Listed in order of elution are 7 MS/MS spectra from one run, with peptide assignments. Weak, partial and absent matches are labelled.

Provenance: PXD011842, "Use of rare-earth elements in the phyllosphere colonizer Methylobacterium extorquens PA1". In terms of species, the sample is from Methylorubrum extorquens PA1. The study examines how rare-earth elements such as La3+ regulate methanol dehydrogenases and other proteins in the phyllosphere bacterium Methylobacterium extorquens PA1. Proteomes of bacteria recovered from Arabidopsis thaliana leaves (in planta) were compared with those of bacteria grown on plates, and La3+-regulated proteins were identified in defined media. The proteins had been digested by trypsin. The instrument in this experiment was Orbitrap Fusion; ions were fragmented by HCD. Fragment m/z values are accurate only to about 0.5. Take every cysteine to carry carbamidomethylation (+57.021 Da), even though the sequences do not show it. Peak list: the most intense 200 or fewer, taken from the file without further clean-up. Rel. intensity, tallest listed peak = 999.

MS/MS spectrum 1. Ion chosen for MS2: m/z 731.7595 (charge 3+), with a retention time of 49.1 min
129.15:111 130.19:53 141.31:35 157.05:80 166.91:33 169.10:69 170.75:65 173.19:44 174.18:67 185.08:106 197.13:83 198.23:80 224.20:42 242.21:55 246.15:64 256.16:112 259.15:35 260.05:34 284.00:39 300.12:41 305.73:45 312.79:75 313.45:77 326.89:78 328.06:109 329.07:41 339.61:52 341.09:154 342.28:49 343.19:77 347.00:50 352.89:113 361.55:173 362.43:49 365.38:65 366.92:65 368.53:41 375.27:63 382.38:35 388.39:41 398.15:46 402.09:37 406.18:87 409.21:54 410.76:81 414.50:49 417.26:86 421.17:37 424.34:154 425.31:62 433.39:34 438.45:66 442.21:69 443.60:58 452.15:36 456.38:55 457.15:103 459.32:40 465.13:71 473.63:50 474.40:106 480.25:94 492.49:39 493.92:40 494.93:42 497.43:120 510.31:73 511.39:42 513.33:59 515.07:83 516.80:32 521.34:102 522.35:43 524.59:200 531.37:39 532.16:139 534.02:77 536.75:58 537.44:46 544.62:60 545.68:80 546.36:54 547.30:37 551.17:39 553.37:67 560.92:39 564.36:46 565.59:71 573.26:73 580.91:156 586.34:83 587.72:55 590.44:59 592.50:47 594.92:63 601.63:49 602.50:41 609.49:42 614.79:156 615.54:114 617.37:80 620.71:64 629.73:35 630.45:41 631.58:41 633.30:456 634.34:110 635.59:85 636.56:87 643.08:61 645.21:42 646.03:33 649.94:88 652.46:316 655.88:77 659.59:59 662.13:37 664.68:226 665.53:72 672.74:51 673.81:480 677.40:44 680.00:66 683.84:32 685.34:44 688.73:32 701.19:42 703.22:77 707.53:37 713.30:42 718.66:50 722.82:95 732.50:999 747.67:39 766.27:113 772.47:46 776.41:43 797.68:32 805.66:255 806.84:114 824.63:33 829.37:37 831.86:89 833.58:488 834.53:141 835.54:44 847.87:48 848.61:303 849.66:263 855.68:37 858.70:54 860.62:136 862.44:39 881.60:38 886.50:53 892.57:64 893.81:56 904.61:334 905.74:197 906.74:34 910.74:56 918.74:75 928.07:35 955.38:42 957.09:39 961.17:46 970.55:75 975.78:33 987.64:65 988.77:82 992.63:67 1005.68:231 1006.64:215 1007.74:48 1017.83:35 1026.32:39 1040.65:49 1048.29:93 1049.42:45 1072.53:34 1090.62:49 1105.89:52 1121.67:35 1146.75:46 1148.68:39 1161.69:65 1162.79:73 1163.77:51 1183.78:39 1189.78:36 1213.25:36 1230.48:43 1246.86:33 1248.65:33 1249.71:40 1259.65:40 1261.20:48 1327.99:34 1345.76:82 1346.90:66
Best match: (carb)-VGKKPVPVPSGVTATVTGQTVK (fair, 65%) / VGK(carb)KPVPVPSGVTATVTGQTVK (speculative, 15%) / VGKK(carb)PVPVPSGVTATVTGQTVK (speculative, 5%)
Positional isomers that this scan does not fully resolve.
Species: Methylorubrum extorquens
Annotation, taking the likeliest candidate:
129.15 → y1-H2O
246.15 → y2
326.89 → b6^2
456.38 → b4
516.80 → b10^2
553.37 → b5
594.92 → b12^2
633.30 → y6
634.34 → y6 iso1
652.46 → b6
673.81 → y14^2
833.58 → y8
834.53 → y8 iso1
848.61 → b8
904.61 → y9
905.74 → y9 iso1
987.64 → y10-H2O
1005.68 → y10
1026.32 → y21^2
1161.69 → y12
1248.65 → y13
1345.76 → y14
1346.90 → y14 iso1

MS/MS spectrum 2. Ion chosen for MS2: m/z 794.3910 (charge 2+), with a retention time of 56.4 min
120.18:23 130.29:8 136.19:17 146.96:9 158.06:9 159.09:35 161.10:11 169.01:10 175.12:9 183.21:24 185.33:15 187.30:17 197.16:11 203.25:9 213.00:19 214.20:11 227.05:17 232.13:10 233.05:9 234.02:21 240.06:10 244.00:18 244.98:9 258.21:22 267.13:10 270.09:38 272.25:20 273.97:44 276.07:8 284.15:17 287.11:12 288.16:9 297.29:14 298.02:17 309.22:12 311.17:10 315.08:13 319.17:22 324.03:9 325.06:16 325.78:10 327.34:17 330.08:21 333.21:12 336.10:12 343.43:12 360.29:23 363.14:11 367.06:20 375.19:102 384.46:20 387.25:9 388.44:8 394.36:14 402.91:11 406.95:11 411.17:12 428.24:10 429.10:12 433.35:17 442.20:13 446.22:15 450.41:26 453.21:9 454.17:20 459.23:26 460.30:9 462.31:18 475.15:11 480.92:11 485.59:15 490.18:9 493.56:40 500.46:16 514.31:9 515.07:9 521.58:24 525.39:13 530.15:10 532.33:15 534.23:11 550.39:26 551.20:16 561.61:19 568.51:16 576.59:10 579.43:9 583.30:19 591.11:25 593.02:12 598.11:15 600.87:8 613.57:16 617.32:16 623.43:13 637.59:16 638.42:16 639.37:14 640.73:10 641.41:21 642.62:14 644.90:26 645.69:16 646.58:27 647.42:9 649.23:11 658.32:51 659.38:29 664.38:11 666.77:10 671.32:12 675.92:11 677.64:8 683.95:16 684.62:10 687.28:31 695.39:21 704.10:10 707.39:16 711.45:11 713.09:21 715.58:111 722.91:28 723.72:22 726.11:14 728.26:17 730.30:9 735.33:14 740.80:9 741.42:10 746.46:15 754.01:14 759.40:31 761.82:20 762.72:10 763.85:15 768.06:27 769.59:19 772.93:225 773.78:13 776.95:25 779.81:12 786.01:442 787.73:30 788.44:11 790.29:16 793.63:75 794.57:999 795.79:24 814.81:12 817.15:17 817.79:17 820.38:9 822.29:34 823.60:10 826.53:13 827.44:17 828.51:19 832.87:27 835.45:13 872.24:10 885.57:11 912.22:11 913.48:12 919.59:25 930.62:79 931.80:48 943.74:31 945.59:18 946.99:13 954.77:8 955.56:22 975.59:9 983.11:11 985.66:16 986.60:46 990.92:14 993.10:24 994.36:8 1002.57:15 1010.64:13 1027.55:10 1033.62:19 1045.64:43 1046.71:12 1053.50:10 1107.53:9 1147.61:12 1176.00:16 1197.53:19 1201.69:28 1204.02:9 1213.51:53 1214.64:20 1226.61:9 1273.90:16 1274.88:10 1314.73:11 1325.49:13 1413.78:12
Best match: (carb)-DRVEDLAANADLSR (good, 85%)
Backbone bonds with an ion: 7 of 13; Species: Methylorubrum extorquens
Annotation:
159.09 → b1
175.12 → y1
315.08 → b2
375.19 → y3
658.32 → b5
659.38 → b5 iso1
715.58 → y13^2
746.46 → y7
930.62 → y9
931.80 → y9 iso1
1045.64 → y10
1046.71 → y10 iso1
1213.51 → b11
1214.64 → b11 iso1
1413.78 → b13

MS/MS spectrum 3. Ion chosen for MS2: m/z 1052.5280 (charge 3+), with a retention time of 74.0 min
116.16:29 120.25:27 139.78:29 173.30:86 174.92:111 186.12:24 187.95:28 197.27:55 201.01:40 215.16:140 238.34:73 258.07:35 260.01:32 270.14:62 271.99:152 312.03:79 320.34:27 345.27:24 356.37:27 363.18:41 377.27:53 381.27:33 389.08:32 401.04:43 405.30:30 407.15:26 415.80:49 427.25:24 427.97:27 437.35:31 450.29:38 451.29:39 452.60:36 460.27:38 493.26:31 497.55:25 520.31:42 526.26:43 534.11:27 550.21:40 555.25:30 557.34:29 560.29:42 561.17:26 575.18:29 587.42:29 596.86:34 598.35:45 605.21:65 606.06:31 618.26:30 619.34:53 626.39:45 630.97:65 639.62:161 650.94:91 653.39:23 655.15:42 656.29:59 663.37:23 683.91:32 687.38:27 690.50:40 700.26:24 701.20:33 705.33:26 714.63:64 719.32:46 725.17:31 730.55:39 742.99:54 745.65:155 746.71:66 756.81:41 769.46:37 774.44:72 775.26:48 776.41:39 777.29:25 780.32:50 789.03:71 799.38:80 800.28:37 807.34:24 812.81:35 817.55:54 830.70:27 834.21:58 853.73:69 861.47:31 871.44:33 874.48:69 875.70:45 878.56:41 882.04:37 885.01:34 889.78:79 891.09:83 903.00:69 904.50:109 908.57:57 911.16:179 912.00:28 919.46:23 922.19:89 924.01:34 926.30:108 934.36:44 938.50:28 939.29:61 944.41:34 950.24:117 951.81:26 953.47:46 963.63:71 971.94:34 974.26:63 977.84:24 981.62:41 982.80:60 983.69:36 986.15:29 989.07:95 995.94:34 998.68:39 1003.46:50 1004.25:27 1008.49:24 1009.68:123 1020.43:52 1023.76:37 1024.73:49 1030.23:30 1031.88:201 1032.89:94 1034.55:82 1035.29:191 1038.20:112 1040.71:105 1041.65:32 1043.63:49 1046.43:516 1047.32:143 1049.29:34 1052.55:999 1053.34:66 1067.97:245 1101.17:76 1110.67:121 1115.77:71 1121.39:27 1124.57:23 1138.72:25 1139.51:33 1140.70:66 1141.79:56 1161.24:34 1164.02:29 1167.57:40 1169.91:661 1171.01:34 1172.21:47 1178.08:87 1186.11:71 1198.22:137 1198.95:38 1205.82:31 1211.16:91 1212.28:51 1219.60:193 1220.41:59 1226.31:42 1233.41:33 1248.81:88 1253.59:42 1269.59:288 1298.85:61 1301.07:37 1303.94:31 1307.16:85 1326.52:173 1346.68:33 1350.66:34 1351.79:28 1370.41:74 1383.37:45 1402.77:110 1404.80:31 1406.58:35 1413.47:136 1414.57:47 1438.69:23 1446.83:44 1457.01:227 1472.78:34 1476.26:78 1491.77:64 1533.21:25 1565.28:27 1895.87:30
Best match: EISSSDVVGFAEITGDRNPIHLSEHFAAR via the M+1 peak (good, 90%) / EISSSDVVGFAEITGDRN(deam)PIHLSEHFAAR (speculative, 5%)
Either deamidation, or the instrument picked a heavier isotope.
Backbone bonds with an ion: 11 of 28; Species: Methylorubrum extorquens
Annotation, taking the likeliest candidate:
174.92 → y1
215.16 → a2
619.34 → b6
639.62 → y11^2 or y17-H2O^3
874.48 → b9
911.16 → y16^2
939.29 → b18^2
1031.88 → y18^2
1046.43 → precursor-H2O^3
1067.97 → y19^2
1169.91 → y21^2 or b22^2
1219.60 → y22^2
1326.52 → y24^2
1413.47 → y26^2
1457.01 → y27^2

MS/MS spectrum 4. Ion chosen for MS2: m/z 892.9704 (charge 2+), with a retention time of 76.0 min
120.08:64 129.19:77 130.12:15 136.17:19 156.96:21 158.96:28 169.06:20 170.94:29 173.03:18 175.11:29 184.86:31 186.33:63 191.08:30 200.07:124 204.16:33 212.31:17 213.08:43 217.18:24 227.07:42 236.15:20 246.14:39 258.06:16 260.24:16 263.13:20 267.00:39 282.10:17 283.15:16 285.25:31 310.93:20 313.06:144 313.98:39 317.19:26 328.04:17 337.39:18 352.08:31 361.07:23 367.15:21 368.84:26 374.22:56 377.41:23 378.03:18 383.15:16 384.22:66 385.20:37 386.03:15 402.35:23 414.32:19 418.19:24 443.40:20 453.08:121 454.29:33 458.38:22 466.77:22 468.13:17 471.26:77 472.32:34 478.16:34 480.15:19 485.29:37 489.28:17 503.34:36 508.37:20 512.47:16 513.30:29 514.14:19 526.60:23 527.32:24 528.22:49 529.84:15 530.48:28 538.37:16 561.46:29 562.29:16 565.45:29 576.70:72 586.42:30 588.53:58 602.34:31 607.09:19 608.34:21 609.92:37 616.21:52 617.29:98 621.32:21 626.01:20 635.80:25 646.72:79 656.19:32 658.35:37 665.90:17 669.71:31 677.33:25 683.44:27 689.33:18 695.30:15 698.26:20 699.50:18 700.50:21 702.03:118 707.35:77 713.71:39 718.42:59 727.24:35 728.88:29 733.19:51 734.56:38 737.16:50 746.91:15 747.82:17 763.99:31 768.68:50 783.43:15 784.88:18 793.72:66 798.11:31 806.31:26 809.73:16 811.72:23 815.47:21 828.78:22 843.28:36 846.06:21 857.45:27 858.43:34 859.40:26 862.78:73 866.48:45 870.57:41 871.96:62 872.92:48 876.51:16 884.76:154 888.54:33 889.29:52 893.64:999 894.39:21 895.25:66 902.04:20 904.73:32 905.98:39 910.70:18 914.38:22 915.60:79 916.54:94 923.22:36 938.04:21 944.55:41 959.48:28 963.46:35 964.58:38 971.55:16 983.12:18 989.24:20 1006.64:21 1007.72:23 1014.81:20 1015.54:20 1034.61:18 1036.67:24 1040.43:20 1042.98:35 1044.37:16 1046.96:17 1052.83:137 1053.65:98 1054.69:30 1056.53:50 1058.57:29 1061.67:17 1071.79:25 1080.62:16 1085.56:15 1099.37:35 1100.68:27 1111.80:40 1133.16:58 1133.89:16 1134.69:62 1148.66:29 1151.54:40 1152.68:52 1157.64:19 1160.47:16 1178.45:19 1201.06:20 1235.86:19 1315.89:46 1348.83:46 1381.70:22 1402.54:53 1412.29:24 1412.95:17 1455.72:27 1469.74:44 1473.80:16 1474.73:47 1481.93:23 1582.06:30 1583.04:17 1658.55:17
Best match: (carb)-GVIASYVHGQINEGLGK (good, 85%)
Backbone bonds with an ion: 12 of 16; Species: Methylorubrum extorquens
Annotation:
129.19 → y1-H2O
136.17 → Imm-Y
200.07 → b2
204.16 → y2
285.25 → a3
313.06 → b3
317.19 → y3
374.22 → y4
384.22 → b4
471.26 → b5
485.29 → y5-H2O
503.34 → y5
528.22 → b10^2
616.21 → b6-H2O
617.29 → y6
737.16 → y14^2
793.72 → y15^2
858.43 → y8
915.60 → y9
1455.72 → y14-NH3

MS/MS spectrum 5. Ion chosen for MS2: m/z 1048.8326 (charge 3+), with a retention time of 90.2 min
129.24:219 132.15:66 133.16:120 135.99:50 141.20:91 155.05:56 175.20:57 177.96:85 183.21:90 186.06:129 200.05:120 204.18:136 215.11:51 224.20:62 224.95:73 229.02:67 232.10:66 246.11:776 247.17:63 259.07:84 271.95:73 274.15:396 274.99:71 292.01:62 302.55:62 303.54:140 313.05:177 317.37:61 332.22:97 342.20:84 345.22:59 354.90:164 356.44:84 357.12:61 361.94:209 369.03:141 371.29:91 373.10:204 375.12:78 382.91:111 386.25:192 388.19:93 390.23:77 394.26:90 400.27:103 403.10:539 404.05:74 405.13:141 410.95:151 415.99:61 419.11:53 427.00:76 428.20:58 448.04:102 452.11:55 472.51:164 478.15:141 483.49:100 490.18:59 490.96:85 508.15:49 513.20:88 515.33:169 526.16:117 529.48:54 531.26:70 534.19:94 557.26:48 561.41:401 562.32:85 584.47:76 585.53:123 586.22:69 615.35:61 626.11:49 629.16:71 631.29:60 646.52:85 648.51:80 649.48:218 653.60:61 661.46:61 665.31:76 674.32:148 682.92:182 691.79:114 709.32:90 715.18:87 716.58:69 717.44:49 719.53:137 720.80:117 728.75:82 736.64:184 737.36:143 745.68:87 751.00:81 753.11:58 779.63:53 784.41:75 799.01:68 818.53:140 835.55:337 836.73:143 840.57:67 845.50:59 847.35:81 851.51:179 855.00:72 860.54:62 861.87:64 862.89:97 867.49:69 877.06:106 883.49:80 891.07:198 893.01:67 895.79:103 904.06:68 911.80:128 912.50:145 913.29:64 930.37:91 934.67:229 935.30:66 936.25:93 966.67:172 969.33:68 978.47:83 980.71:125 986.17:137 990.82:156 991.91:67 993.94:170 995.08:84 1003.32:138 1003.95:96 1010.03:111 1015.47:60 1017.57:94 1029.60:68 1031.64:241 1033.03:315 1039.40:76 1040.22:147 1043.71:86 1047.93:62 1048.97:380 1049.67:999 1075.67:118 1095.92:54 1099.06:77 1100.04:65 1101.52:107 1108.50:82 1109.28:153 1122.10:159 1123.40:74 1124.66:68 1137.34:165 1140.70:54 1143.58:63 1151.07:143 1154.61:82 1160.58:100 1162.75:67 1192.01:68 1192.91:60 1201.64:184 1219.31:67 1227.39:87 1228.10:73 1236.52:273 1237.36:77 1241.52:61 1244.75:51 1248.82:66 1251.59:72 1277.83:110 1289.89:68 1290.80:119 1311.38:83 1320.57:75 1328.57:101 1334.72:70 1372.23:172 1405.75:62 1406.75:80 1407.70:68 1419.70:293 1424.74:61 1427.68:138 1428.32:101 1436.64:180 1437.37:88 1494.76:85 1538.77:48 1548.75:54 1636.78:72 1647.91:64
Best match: CLESAIANAEN(deam)NHDLDVDDLVVSQAFVGK (tentative, 55%) / CLESAIANAENN(deam)HDLDVDDLVVSQAFVGK (speculative, 35%)
Positional isomers that this scan does not fully resolve.
Species: Methylorubrum extorquens
Annotation, taking the likeliest candidate:
133.16 → a1
204.18 → y2
246.11 → a2
274.15 → b2
403.10 → b3
404.05 → b3 iso1
490.18 → b4
561.41 → b5
562.32 → b5 iso1
649.48 → y6
674.32 → b6
736.64 → y7
835.55 → y8
836.73 → y8 iso1
860.54 → y16^2
912.50 → b9-H2O
934.67 → y9 or b17^2
986.17 → y18^2
1031.64 → a10
1043.71 → y19^2
1143.58 → y21^2
1162.75 → y11
1236.52 → y23^2
1248.82 → b23^2
1277.83 → y12
1328.57 → y25^2
1436.64 → y27^2

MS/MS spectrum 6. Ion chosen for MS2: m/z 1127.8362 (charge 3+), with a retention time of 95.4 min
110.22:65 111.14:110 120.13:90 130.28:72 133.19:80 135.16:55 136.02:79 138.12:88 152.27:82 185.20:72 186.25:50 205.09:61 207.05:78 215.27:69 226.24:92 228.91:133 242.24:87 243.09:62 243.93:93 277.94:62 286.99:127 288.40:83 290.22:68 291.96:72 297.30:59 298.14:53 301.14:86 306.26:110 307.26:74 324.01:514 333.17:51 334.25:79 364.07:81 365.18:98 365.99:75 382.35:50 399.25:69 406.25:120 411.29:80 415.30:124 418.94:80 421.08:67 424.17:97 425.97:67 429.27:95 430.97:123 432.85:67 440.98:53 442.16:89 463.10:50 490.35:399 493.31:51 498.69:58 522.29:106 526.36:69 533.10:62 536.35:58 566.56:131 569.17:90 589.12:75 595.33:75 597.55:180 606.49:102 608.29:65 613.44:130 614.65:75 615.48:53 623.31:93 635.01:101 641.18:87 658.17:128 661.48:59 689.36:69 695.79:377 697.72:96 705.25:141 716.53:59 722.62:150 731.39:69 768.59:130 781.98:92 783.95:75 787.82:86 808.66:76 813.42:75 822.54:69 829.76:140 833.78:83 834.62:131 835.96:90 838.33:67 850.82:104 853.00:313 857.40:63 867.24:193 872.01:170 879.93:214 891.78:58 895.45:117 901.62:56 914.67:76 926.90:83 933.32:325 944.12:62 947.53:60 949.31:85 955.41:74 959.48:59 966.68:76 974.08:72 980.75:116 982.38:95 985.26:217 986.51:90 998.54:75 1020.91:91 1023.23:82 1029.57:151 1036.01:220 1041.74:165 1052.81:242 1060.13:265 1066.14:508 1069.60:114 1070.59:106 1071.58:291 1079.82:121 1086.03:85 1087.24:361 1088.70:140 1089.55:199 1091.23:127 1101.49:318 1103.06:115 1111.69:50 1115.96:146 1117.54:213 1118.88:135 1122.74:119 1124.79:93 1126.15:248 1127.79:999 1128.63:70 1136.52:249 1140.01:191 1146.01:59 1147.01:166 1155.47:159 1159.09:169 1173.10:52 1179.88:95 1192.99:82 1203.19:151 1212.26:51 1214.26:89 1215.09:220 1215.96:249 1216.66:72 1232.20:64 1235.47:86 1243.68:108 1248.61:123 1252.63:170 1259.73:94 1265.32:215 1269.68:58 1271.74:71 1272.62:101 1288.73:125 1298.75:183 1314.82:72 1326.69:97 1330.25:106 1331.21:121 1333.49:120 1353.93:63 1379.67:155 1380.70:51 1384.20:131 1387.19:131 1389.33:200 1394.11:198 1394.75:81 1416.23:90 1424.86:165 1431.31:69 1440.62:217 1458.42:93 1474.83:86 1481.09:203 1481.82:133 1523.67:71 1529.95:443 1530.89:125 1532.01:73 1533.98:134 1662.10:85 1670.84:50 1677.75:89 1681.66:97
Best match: DAHPMAVMVACVGALSAFYHDSTDISDESQR via the M+1 peak (speculative, 30%)
Annotation:
136.02 → Imm-Y
324.01 → b3
421.08 → b4
853.00 → b8
949.31 → y8
1023.23 → b10
1215.09 → y22^2
1252.63 → y11
1330.25 → y24^2 or b25^2
1379.67 → y25^2
1389.33 → y12
1481.09 → y27^2
1523.67 → b15
1681.66 → b17

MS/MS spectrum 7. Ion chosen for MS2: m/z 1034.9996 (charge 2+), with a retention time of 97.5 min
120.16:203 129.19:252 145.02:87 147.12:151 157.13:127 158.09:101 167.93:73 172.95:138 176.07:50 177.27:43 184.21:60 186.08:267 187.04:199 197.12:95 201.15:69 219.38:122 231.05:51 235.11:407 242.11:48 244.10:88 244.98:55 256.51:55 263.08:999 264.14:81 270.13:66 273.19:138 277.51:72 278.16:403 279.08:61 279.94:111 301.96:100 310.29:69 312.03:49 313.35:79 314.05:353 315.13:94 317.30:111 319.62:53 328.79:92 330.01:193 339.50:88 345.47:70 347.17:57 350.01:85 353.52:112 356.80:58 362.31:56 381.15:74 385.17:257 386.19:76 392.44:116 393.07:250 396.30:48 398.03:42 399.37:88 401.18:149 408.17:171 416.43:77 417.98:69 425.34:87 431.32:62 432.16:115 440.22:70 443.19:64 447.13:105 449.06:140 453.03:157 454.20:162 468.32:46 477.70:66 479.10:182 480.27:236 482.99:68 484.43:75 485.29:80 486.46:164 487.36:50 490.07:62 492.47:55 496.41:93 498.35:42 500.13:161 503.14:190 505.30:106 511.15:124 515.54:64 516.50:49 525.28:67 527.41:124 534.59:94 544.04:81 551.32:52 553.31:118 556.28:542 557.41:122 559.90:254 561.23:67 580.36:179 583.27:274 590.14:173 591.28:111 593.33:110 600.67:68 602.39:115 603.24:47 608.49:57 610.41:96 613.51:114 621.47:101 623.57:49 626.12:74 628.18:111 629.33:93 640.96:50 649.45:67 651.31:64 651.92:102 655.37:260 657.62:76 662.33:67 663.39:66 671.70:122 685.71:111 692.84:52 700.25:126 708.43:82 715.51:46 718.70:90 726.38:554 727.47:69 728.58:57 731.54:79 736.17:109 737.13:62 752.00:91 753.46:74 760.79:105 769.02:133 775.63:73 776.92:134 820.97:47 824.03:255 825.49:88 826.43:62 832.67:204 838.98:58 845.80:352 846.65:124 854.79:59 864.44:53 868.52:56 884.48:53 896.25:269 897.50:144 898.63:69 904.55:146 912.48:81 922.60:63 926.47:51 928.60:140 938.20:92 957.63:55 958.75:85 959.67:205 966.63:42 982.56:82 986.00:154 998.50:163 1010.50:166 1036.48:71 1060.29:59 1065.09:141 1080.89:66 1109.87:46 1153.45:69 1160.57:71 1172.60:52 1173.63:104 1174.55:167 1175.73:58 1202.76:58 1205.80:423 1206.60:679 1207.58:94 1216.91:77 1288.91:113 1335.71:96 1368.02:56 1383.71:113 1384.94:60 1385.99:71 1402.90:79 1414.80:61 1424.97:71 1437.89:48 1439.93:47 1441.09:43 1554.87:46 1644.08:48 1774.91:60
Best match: DFVSDN(deam)GQPVLAVAVYDMK (fair, 80%)
Annotation:
120.16 → Imm-F
129.19 → y1-H2O
147.12 → y1
235.11 → a2
263.08 → b2
278.16 → y2
362.31 → b3
393.07 → y3
505.30 → y9^2
556.28 → y4
557.41 → y4 iso1
651.31 → a6
655.37 → y5
662.33 → b6-NH3
726.38 → y6
727.47 → y6 iso1
736.17 → b7
737.13 → b7 iso1
825.49 → y7
864.44 → b8
1173.63 → b11
1205.80 → y11
1414.80 → b14
1774.91 → b17-NH3